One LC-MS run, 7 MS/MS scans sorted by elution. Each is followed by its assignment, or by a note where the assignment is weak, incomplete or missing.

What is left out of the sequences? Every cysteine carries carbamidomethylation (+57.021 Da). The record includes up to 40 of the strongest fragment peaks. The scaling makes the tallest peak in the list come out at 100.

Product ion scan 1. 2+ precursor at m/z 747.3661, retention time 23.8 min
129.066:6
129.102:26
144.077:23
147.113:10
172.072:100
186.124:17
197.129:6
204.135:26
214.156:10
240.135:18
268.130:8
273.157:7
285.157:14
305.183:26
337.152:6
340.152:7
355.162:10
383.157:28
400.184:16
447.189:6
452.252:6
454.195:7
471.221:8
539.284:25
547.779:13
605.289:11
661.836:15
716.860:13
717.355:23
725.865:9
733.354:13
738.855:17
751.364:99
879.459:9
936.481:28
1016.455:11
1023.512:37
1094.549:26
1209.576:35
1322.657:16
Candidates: {"(carb)-QLDASGKPDSFTGK": "65%"}
Peak labels:
129.102: y1-H2O
144.077: a1
147.113: y1
172.072: b1
186.124: y2-H2O
204.135: y2
268.130: b2-NH3
273.157: SGK internal
285.157: b2
305.183: y3
383.157: b3-NH3
400.184: b3
447.189: PDSF internal
452.252: y4
454.195: b4-NH3
471.221: b4
539.284: y5
547.779: y11²⁺
605.289: y12²⁺
661.836: y13²⁺
733.354: y7-H2O
738.855: p-NH3²⁺
751.364: y7
879.459: y8
936.481: y9
1023.512: y10
1094.549: y11
1209.576: y12
1322.657: y13

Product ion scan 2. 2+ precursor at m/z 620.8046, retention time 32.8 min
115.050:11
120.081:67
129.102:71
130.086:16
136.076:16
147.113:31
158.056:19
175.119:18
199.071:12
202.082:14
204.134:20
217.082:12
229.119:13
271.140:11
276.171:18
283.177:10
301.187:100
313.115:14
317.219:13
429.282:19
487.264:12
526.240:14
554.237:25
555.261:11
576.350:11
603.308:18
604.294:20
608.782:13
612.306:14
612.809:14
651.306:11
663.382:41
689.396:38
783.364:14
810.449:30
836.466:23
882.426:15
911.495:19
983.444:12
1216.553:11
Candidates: {"QMVVDIEGHVN": "75%"}
Peak labels:
115.050: y1-H2O
555.261: y5
651.306: y6-NH3
783.364: y7
882.426: y8

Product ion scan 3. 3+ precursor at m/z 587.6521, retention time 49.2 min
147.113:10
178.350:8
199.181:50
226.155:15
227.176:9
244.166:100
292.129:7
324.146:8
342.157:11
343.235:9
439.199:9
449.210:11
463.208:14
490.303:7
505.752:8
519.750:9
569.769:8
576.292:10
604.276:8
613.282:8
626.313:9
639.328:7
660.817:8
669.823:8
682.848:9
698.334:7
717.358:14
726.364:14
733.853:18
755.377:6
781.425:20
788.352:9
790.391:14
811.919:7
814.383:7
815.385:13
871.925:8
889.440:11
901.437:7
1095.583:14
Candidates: {"(carb)-GTVHLIGLLSDGGVHSR": "25%"}
Peak labels:
814.383: y8

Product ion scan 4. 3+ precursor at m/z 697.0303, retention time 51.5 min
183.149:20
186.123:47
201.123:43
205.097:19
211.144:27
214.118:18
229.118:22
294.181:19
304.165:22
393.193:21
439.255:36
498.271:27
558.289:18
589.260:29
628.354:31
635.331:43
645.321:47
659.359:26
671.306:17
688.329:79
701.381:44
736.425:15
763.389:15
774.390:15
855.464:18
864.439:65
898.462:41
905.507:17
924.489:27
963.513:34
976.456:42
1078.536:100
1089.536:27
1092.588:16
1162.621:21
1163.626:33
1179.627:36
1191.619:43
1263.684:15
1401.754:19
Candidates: {"(carb)-STKDNVPLIDVTQHGFFK": "70%"}
Peak labels:
183.149: PL-CO internal
186.123: NV-CO internal
201.123: VT internal
205.097: GF internal
211.144: PL internal
214.118: NV internal
229.118: ID internal
294.181: y2
393.193: b7²⁺
439.255: PLID internal
498.271: y4
589.260: b5
635.331: y5
671.306: b6-NH3
688.329: b6
701.381: y12²⁺
763.389: y6
864.439: y7
898.462: b8
963.513: y8
1078.536: y9
1191.619: y10
1401.754: y12

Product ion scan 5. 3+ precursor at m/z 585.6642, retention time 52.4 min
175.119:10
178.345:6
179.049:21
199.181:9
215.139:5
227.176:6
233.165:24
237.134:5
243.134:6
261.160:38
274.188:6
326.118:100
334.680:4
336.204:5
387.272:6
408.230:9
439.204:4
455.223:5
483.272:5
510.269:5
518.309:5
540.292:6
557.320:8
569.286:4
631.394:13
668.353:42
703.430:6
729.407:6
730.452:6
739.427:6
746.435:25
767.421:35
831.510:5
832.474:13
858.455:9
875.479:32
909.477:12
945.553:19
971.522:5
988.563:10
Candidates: {"HVVFGQVIEGMK(carb)LVR": "85%"}
Peak labels:
175.119: y1
237.134: b2
274.188: y2
334.680: b6²⁺
336.204: b3
387.272: y3
483.272: b4
540.292: b5
668.353: b6
729.407: y6-NH3
739.427: a7
746.435: y6
767.421: b7
858.455: y7-NH3
875.479: y7
988.563: y8

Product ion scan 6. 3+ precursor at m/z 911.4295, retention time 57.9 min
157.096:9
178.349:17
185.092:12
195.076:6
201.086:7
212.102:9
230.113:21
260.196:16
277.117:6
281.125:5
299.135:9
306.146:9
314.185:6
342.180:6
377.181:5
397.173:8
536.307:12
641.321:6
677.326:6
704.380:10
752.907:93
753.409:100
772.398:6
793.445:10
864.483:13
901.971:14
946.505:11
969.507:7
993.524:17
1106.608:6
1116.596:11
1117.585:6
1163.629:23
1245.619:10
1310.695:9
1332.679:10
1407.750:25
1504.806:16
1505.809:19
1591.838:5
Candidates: {"SKGLDNLETEVEDVDWESTFYVR via the M+1 peak": "55%"}
Peak labels:
772.398: y6

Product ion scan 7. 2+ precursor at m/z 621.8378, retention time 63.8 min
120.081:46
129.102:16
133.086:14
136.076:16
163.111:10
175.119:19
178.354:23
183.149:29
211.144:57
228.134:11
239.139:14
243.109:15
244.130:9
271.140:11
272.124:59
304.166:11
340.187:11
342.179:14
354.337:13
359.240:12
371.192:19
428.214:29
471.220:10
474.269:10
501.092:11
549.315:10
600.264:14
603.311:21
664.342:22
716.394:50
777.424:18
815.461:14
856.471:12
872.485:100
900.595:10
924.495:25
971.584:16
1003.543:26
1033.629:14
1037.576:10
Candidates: {"(carb)-DLVGVLEDAIR": "85%"}
Peak labels:
175.119: y1
244.130: a2
272.124: b2
359.240: y3
371.192: b3
428.214: b4
474.269: y4
603.311: y5
716.394: y6
815.461: y7
872.485: y8

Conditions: The sample under study is from Arabidopsis thaliana. Experimental condition: material: whole seedlings; time: 11 days old. enzyme=trypsin. Tandem mass spectra were obtained on Orbitrap Fusion Lumos by means of HCD fragmentation.